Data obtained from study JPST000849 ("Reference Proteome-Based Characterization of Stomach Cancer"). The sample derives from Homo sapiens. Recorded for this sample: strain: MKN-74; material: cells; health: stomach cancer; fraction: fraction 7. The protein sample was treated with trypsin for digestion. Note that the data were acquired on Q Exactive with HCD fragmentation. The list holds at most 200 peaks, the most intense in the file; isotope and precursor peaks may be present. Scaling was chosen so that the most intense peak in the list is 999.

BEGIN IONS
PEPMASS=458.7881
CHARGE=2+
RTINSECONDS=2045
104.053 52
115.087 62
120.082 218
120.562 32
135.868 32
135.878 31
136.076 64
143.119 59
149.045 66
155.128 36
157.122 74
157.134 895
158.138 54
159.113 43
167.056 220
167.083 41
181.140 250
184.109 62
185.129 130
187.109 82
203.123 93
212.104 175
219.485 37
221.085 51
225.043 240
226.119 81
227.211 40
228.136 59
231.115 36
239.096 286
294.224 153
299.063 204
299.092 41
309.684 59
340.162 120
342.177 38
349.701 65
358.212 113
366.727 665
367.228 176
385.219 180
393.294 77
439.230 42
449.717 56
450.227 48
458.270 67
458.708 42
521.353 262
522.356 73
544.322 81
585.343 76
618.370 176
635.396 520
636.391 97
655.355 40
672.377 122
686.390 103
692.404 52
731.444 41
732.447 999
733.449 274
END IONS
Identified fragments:
181.140 → y1
294.224 → y2
393.294 → y3
521.353 → y4
635.396 → y5
732.447 → y6
366.727 → y6^2+
185.129 → b2
618.370 → y5-NH3
309.684 → y5-NH3^2+
358.212 → y6-NH3^2+
157.134 → a2
184.109 → internal PN-CO
212.104 → internal PN
228.136 → internal QV
340.162 → internal PNQ
342.177 → internal NQV
439.230 → internal PNQV
158.138 → a2 M+1
367.228 → y6^2+ M+1
522.356 → y4 M+1
733.449 → y6 M+1
Peptide candidates: {"AIPNQVIR[+6.0201]": "99%"}
PTMs: a heavy SILAC label on R8; Calculated mass: 915.5597 Da; Matched intensity: 62%; Bond coverage: 6 of 7; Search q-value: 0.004; Stretches of unproven order: A1-I2